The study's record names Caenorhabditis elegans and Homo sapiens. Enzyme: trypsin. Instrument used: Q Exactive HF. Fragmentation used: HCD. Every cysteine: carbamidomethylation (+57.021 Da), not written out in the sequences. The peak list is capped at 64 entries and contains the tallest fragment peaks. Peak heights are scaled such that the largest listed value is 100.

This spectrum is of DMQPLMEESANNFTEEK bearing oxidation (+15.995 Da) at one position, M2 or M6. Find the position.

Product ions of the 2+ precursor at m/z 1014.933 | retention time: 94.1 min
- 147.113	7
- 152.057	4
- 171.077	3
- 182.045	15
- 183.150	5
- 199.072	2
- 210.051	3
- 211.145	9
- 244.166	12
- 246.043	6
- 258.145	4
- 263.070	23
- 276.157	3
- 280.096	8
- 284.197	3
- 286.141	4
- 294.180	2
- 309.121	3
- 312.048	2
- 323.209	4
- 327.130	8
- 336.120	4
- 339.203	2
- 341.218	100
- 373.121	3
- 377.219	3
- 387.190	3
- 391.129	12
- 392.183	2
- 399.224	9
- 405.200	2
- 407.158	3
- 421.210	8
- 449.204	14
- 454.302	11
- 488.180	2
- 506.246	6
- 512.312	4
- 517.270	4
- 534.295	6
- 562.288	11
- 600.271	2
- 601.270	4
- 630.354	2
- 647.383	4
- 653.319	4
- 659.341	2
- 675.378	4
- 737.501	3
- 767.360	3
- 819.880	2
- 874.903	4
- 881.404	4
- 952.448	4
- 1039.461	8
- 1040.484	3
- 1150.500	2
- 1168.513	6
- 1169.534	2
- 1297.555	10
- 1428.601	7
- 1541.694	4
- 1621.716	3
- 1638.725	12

The modification must be on M2, not on M6, to fit b2 at 263.070, b3 at 391.129 and y14 at 1638.725. Assigned site M2: DM(+15.99)QPLMEESANNFTEEK.

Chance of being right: 99%
Peak identities:
  147.11 y1 +K
  276.16 y2 +E
  405.20 y3 +E
  506.25 y4 +T
  653.32 y5 +F
  767.36 y6 +N
  881.40 y7 +N
  952.45 y8 +A
  1039.46 y9 +S
  1168.51 y10 +E
  1297.56 y11 +E
  1428.60 y12 +M
  1541.69 y13 +L
  1638.73 y14 +P
  819.88 y14^2
  263.07 b2 +DM(+15.99)
  391.13 b3 +Q
  488.18 b4 +P
  601.27 b5 +L
  258.15 y2-H2O
  387.19 y3-H2O
  1150.50 y10-H2O
  1621.72 y14-NH3
  874.90 y15-H2O^2
  199.07 b2-CH4SO
  327.13 b3-CH4SO
  373.12 b3-H2O
  339.20 int. QPL
  600.27 int. PLMEE